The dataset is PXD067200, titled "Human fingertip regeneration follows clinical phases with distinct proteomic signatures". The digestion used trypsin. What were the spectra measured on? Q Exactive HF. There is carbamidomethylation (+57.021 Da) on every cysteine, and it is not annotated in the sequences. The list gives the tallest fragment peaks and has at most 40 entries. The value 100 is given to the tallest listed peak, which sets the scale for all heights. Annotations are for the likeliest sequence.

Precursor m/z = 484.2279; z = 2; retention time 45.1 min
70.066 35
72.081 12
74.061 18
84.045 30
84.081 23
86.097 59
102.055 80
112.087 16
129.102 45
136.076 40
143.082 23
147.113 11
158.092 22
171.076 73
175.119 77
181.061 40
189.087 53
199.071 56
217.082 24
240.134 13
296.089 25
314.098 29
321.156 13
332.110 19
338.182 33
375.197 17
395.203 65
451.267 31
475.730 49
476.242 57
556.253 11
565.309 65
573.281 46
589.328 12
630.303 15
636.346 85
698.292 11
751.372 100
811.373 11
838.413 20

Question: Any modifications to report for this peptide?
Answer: Affirmative: acetylation on the N-terminus.

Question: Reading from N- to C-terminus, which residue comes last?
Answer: R = arginine.

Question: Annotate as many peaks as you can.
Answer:
ion	m/z
y1+ +R	175.12
y2+ +Y	338.18
y3+ +L	451.27
y4+ +N	565.31
y5+ +A	636.35
y6+ +D	751.37
y7+ +S	838.41
b2+ +(ac)-SS	217.08
b3+ +D	332.11
y1-NH3+	158.09
y2-NH3+	321.16
b2-H2O+	199.07
b3-H2O+	314.10
a1+	102.06
a2+	189.09
imm(L/I)	86.10
imm(R-NH3)	112.09
imm(Y)	136.08

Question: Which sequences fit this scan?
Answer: (ac)-SSDANLYR (highly likely)